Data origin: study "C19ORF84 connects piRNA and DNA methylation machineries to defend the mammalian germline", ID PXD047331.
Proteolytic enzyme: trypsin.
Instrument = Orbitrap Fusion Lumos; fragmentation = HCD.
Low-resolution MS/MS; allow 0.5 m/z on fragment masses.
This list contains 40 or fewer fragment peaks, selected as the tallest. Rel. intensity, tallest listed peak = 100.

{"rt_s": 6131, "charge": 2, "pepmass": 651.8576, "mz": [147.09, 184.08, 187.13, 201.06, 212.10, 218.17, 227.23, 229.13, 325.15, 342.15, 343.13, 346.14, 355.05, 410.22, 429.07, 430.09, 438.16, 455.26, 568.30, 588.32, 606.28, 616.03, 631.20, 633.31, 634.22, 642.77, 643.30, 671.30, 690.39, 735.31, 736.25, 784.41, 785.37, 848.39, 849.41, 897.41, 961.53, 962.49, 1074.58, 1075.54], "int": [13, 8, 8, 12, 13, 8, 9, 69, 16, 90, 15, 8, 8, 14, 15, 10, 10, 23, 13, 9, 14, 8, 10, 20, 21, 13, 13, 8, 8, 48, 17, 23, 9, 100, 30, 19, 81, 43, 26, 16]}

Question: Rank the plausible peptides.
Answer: NNLLIEM[Oxidation]LQAK
P(correct): 0.99

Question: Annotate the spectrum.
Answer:
m/z 147.09: y1
m/z 201.06: a2 or y2-NH3
m/z 212.10: b2-NH3
m/z 218.17: y2
m/z 229.13: b2
m/z 325.15: b3-NH3
m/z 342.15: b3
m/z 346.14: y3
m/z 438.16: b4-NH3
m/z 455.26: b4
m/z 568.30: b5
m/z 588.32: y5-H2O
m/z 606.28: y5
m/z 642.77: precursor-H2O 2+
m/z 735.31: y6
m/z 736.25: y6 13C
m/z 848.39: y7
m/z 849.41: y7 13C
m/z 961.53: y8
m/z 962.49: y8 13C
m/z 1074.58: y9
m/z 1075.54: y9 13C

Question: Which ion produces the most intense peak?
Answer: What appears at m/z 848.39 is y7, namely the last 7 residues (IEMLQAK), charge 1+.

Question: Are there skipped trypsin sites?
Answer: There are none.